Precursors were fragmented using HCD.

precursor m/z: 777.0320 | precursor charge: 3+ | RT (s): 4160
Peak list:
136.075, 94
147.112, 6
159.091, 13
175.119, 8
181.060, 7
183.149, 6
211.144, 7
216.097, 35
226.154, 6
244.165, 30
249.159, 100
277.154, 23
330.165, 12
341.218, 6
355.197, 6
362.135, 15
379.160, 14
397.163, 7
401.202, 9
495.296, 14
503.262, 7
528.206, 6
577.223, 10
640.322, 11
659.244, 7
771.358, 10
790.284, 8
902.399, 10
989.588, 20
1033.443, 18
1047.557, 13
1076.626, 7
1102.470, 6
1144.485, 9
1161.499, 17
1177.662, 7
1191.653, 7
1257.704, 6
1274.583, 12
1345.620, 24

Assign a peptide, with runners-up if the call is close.
YISQYSEIAIQMMMHMQPK
Probability: 99%

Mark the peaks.
ion	m/z
imm(Y)	136.075
y1	147.112
internal SQ	216.097
y2-H2O	226.154
y2	244.165
a2	249.159
b2	277.154
internal SEI	330.165
y3-NH3	355.197
internal SQY	379.160
internal HMQ	397.163
internal SEIA	401.202
y4	503.262
internal MHMQ	528.206
y5	640.322
y6	771.358
y7	902.399
y8	1033.443
y9	1161.499
y10	1274.583
y11	1345.620